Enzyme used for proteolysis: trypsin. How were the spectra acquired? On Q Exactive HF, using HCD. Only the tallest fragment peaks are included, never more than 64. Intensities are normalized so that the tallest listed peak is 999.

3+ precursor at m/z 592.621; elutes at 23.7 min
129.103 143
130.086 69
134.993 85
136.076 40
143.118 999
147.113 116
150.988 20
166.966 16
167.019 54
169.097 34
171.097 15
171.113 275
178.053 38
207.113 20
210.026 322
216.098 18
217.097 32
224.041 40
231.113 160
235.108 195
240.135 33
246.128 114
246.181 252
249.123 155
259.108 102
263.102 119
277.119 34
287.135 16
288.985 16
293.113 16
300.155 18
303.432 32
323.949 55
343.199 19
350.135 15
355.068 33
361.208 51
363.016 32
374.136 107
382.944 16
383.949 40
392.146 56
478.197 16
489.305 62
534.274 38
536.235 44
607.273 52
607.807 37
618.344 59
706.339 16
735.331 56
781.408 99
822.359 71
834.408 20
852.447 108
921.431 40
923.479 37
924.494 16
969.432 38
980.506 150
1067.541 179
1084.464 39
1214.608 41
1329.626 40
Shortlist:
1) GIEFDFSGAAYEKDVK: 0.99
Calculated monoisotopic mass: 1774.8414 Da; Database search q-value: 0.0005; Order taken from the database: G1-I2
Peak annotations: a2 143.118; b2 171.113; y2 246.181; int(FS) 235.108; y10 1067.541; int(EF-28) 249.123; y9 980.506; y1-18 129.103; int(FD) 263.102; y1 147.113; y7 852.447; int(EFD-18) 374.136; int(EF-18) 259.108; y6 781.408; y1-17 130.086; y4 489.305; y5 618.344; int(EFD) 392.146; y3 361.208; int(YEKD) 536.235; y11 1214.608; y12 1329.626; immonium Y 136.076; y10(2+) 534.274; y11(2+) 607.807; y8 923.479; int(EF) 277.119; int(FS-18) 217.097; int(FS-28) 207.113; y3-18 343.199; b3 300.155; int(SGA) 216.098; int(SGAA) 287.135; int(YE) 293.113; int(DFS) 350.135